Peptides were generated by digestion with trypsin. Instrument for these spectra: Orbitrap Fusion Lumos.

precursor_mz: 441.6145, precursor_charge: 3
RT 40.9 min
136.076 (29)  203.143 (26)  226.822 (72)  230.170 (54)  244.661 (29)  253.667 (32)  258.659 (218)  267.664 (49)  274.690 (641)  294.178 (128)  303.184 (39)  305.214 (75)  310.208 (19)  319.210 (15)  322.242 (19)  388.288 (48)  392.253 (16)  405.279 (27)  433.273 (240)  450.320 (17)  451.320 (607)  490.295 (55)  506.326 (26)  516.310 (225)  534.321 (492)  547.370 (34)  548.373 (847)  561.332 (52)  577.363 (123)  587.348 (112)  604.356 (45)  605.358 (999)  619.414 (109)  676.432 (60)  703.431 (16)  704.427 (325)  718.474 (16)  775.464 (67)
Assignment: [TMTpro]-QTAVAPK[TMTpro]
Chance of being right: 99%
Chemical formula: C47[13C]14H105N11[15N]4O16
Theoretical neutral mass: 1321.8215 Da
Precursor mass error: +0.1 ppm
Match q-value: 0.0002
Neutral mass: 1321.822 Da
Stretches of unproven order: none
Assigned peaks:
274.690,y2^2+
305.214,tag ion
310.208,y3^2+
405.279,a1
433.273,b1
451.320,y1
506.326,a2
516.310,b2-H2O
534.321,b2
548.373,y2
577.363,a3
587.348,b3-H2O
605.358,b3
619.414,y3
676.432,a4
704.427,b4
718.474,y4
775.464,b5